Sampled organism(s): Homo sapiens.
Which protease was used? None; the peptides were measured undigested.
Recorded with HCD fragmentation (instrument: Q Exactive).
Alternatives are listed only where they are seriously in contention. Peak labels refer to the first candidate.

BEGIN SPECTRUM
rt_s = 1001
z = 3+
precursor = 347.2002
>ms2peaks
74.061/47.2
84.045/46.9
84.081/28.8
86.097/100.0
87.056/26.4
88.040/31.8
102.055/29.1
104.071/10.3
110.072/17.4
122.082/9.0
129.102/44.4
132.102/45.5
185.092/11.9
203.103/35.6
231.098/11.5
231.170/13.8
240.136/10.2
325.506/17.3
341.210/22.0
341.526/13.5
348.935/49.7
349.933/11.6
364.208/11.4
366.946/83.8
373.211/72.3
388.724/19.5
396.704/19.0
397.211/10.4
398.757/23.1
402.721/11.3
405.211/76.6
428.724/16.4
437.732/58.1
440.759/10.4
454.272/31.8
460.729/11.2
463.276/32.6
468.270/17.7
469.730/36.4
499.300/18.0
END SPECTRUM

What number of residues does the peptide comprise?
Peptide length = 9 residues.

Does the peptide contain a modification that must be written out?
No modification to report.

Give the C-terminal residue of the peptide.
Leucine or isoleucine (L/I)

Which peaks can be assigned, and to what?
132.102 = y1 +L, 231.170 = y2 +V, 398.757 = y7 2+, 463.276 = y8 2+ +E, 405.211 = b7 2+, 454.272 = y8-H2O 2+, 396.704 = b7-NH3 2+, 87.056 = a1, 341.526 = prec-NH3 3+, 74.061 = immonium T, 84.045 = immonium E-H2O, 84.081 = immonium K-NH3, 86.097 = immonium L/I, 102.055 = immonium E, 110.072 = immonium H

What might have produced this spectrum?
  NEKAKTHVL	very likely, 95%

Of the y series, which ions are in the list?
y1, y2, y7 and y8.

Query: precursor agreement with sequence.
Error -3.3 ppm vs. calculated m/z 347.2013.

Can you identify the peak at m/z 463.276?
m/z 463.276 represents y8 2+, namely the last 8 residues (EKAKTHVL), charge 2+.

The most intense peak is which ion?
That peak, m/z 86.097, is immonium L/I: the immonium ion of leucine or isoleucine.